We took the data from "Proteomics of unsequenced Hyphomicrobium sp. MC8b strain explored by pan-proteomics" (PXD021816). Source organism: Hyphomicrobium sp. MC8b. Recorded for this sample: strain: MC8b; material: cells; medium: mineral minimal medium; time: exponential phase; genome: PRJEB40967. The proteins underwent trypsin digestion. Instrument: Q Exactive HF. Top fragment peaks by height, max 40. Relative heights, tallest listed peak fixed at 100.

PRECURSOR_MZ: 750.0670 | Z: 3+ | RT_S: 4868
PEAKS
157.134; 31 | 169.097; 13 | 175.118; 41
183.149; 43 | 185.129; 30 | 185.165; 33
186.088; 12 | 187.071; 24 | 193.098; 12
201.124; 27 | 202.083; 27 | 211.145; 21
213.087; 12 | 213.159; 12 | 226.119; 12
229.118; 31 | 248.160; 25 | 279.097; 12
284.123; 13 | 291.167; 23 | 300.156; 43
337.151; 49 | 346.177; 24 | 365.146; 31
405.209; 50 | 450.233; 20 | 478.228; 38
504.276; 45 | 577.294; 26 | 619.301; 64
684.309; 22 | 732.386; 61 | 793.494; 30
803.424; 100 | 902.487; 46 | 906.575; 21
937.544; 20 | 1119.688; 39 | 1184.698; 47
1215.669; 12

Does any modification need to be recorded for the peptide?
No, none.

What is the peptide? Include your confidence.
SGGYIVINQTEALVAIDVNSGK (very strong)

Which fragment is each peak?
291.17 (y3), 405.21 (y4), 504.28 (y5), 619.30 (y6), 732.39 (y7), 803.42 (y8), 902.49 (y9), 1215.67 (y12), 202.08 (b3), 365.15 (b4), 478.23 (b5), 577.29 (b6), 337.15 (a4), 450.23 (a5), 157.13 (int(AL-CO)), 185.13 (int(AL)), 185.17 (int(IV-CO)), 201.12 (int(ID-CO)), 213.16 (int(IV)), 229.12 (int(ID)), 300.16 (int(AID))